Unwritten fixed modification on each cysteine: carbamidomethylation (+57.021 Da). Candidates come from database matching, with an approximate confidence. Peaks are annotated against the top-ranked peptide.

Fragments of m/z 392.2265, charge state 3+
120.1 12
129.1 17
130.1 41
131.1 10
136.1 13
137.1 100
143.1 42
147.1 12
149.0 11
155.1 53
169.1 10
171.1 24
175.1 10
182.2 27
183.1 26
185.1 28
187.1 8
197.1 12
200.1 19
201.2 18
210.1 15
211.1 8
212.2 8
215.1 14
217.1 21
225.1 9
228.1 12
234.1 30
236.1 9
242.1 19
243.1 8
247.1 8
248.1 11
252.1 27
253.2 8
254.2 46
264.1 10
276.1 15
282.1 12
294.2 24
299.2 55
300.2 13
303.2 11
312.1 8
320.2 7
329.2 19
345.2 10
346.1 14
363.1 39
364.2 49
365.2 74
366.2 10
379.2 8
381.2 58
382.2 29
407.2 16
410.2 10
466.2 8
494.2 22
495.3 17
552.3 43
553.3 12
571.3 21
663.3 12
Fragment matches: y1-H2O at 137.1, y1 at 155.1, b2-H2O at 234.1, y2-H2O at 236.1, b2 at 252.1, y2 at 254.2, b5^2 at 312.1, b3-H2O at 363.1, y3-H2O at 364.2, y3-NH3 at 365.2, y3-NH3 isotope at 366.2, b3 at 381.2, y3 at 382.2, a4 at 466.2, b4 at 494.2, y4 at 495.3, y5 at 552.3, y5 isotope at 553.3
Best match: DK[+8.0142]ELEGLQVK[+8.0142]
Confidence in the match: 0.99
Other contenders: none in contention
Modifications: a heavy SILAC label on K2 and a heavy SILAC label on K10 | Source protein: Alpha-taxilin (TXLNA, P40222) | Location: 454-463 | Stretches of unproven order: D1-K2

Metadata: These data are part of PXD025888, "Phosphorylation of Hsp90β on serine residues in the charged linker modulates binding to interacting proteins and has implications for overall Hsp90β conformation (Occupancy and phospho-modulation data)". The sample was obtained from Homo sapiens. Spectra from Orbitrap Fusion. Fragment tolerance: 0.5 m/z.